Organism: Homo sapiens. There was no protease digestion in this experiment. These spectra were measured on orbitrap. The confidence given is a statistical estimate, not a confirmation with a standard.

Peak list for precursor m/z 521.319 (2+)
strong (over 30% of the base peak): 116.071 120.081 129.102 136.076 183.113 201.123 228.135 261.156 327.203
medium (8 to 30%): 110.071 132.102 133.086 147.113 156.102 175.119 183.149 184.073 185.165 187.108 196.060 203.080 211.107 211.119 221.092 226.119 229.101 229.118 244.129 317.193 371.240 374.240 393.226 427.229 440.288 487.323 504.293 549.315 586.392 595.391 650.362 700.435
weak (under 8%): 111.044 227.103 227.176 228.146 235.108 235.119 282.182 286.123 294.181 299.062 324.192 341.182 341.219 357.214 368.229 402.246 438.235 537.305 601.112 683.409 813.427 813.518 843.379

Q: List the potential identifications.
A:
  EVINVLINK 99%

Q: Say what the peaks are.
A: 201.123 [a2], 129.102 [y1-H2O], 327.203 [int VIN], 261.156 [y2], 229.118 [b2], 374.240 [y3], 147.113 [y1], 487.323 [y4], 700.435 [y6], 440.288 [int INVL], 244.129 [y2-NH3], 211.107 [b2-H2O], 586.392 [y5], 813.518 [y7], 683.409 [y6-NH3], 324.192 [b3-H2O], 438.235 [b4-H2O], 537.305 [b5-H2O], 357.214 [y3-NH3], 341.219 [int LIN]